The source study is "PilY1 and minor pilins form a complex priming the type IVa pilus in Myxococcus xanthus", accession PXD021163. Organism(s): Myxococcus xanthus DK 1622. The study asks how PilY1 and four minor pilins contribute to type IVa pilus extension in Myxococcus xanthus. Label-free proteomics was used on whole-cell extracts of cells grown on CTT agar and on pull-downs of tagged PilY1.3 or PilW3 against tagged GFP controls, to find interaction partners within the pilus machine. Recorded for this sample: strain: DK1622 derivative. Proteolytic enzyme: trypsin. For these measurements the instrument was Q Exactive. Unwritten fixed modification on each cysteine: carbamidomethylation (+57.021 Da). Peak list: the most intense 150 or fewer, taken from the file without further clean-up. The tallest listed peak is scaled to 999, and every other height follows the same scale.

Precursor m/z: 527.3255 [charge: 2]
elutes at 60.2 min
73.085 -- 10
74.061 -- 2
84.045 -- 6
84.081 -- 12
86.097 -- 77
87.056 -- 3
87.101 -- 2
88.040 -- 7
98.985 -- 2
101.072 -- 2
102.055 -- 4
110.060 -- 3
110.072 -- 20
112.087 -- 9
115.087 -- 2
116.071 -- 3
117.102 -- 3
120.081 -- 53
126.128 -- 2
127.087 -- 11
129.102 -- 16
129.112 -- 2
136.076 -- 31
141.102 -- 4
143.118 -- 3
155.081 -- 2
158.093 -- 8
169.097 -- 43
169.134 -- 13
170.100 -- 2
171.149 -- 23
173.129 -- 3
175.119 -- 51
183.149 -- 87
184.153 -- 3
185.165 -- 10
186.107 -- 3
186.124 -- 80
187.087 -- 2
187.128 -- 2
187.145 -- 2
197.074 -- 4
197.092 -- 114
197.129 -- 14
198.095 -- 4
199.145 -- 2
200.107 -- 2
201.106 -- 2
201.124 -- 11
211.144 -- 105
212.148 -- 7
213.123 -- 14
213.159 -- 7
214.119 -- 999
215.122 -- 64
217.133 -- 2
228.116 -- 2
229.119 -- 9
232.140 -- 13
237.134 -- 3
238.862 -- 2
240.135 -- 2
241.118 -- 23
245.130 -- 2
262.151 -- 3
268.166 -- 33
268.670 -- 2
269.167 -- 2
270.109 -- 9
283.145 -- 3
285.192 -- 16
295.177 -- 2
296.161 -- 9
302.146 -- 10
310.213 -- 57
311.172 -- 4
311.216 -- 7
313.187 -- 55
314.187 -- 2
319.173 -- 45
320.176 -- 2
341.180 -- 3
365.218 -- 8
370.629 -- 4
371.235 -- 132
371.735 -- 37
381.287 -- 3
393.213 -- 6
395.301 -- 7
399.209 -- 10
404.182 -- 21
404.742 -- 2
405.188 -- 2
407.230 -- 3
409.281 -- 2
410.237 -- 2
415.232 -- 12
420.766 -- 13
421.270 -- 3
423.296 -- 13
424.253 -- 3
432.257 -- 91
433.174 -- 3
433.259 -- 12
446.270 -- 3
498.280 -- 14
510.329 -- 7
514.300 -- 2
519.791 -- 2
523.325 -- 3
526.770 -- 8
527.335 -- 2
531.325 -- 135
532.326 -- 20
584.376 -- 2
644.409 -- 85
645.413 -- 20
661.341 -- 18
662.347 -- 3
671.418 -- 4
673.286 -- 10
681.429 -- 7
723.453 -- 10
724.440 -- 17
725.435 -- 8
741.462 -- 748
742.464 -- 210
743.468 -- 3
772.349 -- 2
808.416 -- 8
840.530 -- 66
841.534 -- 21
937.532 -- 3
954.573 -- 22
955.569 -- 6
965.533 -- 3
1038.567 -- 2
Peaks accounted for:
- 175.119: y1 +R
- 232.140: y2 +G
- 319.173: y3 +S
- 432.257: y4 +L
- 531.325: y5 +V
- 644.409: y6 +L
- 741.462: y7 +P
- 371.235: y7²⁺
- 840.530: y8 +V
- 420.766: y8²⁺
- 954.573: y9 +N
- 214.119: b2 +VN
- 313.187: b3 +V
- 410.237: b4 +P
- 523.325: b5 +L
- 158.093: y1-NH3
- 302.146: y3-NH3
- 415.232: y4-NH3
- 514.300: y5-NH3
- 723.453: y7-H2O
- 724.440: y7-NH3
- 197.092: b2-NH3
- 295.177: b3-H2O
- 296.161: b3-NH3
- 393.213: b4-NH3
- 186.124: a2
- 285.192: a3
- 169.134: internal VP-CO
- 173.129: internal LS-CO
- 183.149: internal PL-CO
- 185.165: internal LV-CO
- 197.129: internal VP
- 201.124: internal LS
- 211.144: internal PL
- 213.159: internal LV
- 310.213: internal VPL
- 311.172: internal NVP
- 409.281: internal VPLV
- 423.296: internal PLVL
- 424.253: internal NVPL
- 510.329: internal PLVLS
- 86.097: immonium L/I
- 87.056: immonium N
- 112.087: immonium R-NH3
- 129.112: immonium R
- 87.101: immonium L/I iso1
- 184.153: internal PL-CO iso1
- 187.128: a2 iso1
- 198.095: b2-NH3 iso1
- 212.148: internal PL iso1
- 215.122: b2 iso1
- 311.216: internal VPL iso1
- 314.187: b3 iso1
- 320.176: y3 iso1
- 371.735: y7²⁺ iso1
- 421.270: y8²⁺ iso1
- 433.259: y4 iso1
- 532.326: y5 iso1
- 645.413: y6 iso1
- 742.464: y7 iso1
- 743.468: y7 iso2
- 841.534: y8 iso1
- 955.569: y9 iso1
Assignment: VNVPLVLSGR
Probability correct: 0.99
Modified residues: none | Calculated mass: 1052.6342 Da | Matched intensity: 87% | Backbone bonds with an ion: 9 of 9 | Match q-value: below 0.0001 | From protein: Large ribosomal subunit protein bL25 (rplY, Q1D293) | Residues: 107-116 | Order not shown by the fragments: none